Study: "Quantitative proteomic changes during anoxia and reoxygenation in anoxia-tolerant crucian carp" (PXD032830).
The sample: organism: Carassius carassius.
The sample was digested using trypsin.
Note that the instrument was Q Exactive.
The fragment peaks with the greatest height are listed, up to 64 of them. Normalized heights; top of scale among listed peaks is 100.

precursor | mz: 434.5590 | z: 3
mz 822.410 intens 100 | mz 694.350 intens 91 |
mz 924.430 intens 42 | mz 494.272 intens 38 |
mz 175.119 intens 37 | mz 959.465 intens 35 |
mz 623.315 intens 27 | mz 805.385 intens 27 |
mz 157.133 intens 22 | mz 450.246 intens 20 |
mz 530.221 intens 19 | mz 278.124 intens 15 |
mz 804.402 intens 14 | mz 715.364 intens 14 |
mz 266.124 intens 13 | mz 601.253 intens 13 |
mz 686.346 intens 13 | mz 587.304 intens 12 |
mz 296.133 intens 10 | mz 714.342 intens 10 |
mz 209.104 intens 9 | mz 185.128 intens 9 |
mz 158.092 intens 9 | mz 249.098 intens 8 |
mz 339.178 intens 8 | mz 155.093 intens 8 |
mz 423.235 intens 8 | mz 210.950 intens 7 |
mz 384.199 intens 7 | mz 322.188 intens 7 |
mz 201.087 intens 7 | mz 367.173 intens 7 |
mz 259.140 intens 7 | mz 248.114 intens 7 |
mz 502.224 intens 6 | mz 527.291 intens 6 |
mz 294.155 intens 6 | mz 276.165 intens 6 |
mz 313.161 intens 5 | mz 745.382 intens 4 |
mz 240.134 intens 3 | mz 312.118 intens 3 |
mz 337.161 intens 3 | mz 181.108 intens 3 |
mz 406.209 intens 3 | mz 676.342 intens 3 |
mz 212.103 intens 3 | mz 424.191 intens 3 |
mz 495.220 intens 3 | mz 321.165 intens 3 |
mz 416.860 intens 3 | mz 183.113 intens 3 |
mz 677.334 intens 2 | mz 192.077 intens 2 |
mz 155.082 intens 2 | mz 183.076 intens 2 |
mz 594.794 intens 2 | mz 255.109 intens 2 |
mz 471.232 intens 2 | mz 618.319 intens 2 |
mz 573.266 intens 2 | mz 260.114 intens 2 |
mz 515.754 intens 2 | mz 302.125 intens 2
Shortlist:
1) LASAHQAEAFTR (prob. 0.99)
Formula: C56H88N18O18
Theoretical neutral mass: 1300.6524 Da
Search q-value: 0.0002
Observed mass: 1300.655 Da
Fragment ions:
157.133,a2
158.092,y1-NH3
175.119,y1
181.108,internal-AH-CO
183.076,internal-AE-H2O
185.128,b2
201.087,internal-AE
209.104,internal-AH
259.140,y2-NH3
266.124,internal-HQ
276.165,y2
278.124,internal-SAH-H2O
296.133,internal-SAH
337.161,internal-AHQ
367.173,internal-ASAH
406.209,y3-NH3
423.235,y3
424.191,internal-SAHQ
471.232,y8-H2O²⁺
494.272,y4
515.754,y9²⁺
594.794,y11²⁺
623.315,y5
676.342,y6-H2O
694.350,y6
804.402,y7-H2O
805.385,y7-NH3
822.410,y7
959.465,y8